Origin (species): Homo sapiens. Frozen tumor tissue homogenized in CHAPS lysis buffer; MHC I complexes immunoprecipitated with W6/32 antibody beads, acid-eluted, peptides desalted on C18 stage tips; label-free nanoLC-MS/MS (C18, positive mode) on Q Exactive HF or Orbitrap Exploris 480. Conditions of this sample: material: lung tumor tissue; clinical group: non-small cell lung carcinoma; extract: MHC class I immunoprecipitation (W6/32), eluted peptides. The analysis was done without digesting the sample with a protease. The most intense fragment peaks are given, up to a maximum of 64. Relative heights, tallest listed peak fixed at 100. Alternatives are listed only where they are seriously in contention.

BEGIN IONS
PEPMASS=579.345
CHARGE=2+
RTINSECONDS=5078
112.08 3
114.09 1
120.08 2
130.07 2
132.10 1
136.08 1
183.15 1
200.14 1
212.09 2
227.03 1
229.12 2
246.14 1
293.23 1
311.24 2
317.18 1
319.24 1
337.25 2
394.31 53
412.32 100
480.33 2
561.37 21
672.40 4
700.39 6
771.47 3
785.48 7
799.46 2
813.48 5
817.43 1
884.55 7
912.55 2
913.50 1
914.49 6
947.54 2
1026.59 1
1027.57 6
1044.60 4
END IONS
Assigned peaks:
- y1 +I, 132.10
- y2 +N, 246.14
- y7, 947.54
- y8 +P, 1044.60
- b4, 480.33
- b6 +FW, 813.48
- b7 +V, 912.55
- b8 +N, 1026.59
- y1-H2O, 114.09
- y2-NH3, 229.12
- y6-NH3, 817.43
- y8-NH3, 1027.57
- a2, 183.15
- a6, 785.48
- a7, 884.55
- immonium F, 120.08
ID: LPLRFWVNI
Certainty: 0.90
Modifications: none; Elemental formula: C58H88N14O11; Bonds covered: 6 of 8; Observed mass: 1156.675 Da; Order taken from the database: L3-R4, F5-W6